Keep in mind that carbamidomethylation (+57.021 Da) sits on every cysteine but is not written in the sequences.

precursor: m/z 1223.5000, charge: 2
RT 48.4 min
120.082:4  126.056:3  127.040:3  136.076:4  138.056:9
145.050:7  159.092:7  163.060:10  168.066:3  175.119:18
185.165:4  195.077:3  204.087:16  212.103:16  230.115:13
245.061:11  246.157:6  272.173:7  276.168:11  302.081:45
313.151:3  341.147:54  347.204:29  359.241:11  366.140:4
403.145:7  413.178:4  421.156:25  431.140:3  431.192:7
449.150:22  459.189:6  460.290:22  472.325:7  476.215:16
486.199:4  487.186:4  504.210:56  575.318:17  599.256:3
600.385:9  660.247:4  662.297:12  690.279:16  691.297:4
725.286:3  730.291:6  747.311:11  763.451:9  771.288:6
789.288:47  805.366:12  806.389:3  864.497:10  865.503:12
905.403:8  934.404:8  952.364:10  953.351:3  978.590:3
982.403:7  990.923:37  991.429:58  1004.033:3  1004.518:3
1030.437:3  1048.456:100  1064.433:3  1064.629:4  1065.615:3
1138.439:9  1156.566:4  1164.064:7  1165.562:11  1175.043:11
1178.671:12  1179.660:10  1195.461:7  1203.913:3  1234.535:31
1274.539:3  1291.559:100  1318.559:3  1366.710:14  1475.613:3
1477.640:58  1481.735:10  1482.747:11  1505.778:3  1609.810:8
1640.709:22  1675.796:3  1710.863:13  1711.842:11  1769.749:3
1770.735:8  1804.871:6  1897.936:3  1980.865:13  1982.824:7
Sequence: M(ox)NGFPNEYWGWGGEDDDIATR
Probability: 90%
Mods: oxidation on M1
Theoretical neutral mass: 2444.9968 Da
Precursor mass error: -4.6 ppm
Bond coverage: 15 of 20
Fragment ions: 120.082 -> F immonium, 136.076 -> Y immonium, 159.092 -> W immonium, 175.119 -> y1, 212.103 -> int. PN, 245.061 -> b2-NH3, 276.168 -> y2, 302.081 -> b3-NH3, 341.147 -> int. PNE, 347.204 -> y3, 449.150 -> b4-NH3, 460.290 -> y4, 504.210 -> int. PNEY, 575.318 -> y5, 660.247 -> b6-NH3, 747.311 -> int. PNEYWG, 789.288 -> b7-NH3, 805.366 -> y7, 934.404 -> y8, 952.364 -> b8-NH3, 982.403 -> y17-NH3++, 990.923 -> y17++, 991.429 -> y9, 1030.437 -> y10-H2O, 1048.456 -> y10, 1138.439 -> b9-NH3, 1195.461 -> b10-NH3, 1234.535 -> y11, 1274.539 -> y12-NH3, 1291.559 -> y12, 1477.640 -> y13, 1640.709 -> y14, 1769.749 -> y15, 1980.865 -> y17

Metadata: Origin (species): Homo sapiens. Proteins were cut into peptides with trypsin. Ion dissociation was performed by HCD.